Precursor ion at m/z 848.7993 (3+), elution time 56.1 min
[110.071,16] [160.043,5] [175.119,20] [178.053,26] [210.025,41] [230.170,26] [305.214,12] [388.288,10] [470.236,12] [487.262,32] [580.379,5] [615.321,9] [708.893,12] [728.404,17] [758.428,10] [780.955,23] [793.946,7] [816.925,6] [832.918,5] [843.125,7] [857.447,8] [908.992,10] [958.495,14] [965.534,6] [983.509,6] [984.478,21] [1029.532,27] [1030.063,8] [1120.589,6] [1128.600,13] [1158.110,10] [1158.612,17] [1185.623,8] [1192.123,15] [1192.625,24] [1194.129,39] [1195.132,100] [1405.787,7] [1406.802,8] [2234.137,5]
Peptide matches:
1. K(tmtpro)FC(cam)EDK(tmtpro)VATELQPSQR	65%
2. (tmtpro)-KFC(cam)EDK(tmtpro)VATELQPSQR	35%
Too few site-determining ions to place the modification firmly.
Protein: Tensin-2 (Tns2, Q8CGB6)
Taxon: Mus musculus
Neutral mass: 2543.376 Da
Ion assignments for the first candidate:
mz,ion
175.119,y1
487.262,y4
615.321,y5
728.404,y6
857.447,y7
958.495,y8
1029.532,y9
1128.600,y10
780.955,y11 2+
580.379,b2
984.478,b5
708.893,b6 2+
758.428,b7 2+
793.946,b8 2+
908.992,b10 2+
965.534,b11 2+
470.236,y4-NH3
843.125,precursor-NH3 3+
305.214,cleaved tag

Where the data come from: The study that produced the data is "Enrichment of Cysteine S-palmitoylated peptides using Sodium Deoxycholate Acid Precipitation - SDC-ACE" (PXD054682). Species in the dataset: Acyrthosiphon pisum and Mus musculus. Experimental condition: material: tissue membrane protein fraction (pooled TMT mix of six tissues); tmt channels: kidney, heart, brain, liver, brown adipose tissue, white adipose tissue (2 replicates each), tissue mixture; extract: SDC-ACE enriched de-palmitoylated peptides; method: TMTpro labelling, high pH RP fractionation, Orbitrap Exploris 480, HCD; fraction: high pH fraction 04. Digestion protease: trypsin. The method of fragmentation was HCD.